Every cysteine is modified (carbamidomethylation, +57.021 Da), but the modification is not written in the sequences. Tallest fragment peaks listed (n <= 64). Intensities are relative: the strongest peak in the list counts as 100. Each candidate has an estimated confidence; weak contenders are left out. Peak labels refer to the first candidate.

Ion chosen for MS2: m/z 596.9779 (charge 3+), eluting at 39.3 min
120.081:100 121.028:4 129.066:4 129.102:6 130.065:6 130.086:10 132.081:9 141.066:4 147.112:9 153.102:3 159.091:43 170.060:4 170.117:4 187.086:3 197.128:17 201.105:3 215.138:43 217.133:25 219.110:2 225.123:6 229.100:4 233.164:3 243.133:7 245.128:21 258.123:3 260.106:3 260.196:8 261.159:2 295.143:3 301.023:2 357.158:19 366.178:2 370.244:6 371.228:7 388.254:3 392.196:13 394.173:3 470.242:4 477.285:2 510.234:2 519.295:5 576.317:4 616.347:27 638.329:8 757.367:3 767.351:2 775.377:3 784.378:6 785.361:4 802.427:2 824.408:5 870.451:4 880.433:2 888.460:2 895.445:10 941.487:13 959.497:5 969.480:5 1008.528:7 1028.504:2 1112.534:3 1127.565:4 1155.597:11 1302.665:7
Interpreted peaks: none made
Candidate sequences: no confident match
Neutral mass: 1787.912 Da

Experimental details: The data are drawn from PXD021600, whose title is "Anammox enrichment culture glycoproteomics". Organisms in this study: Candidatus Kuenenia stuttgartensis and Candidatus Brocadia sapporoensis. The sample: material: enrichment culture biomass. Enzymatic digestion was performed using trypsin. For these measurements the instrument was Q Exactive and fragmentation was done by HCD.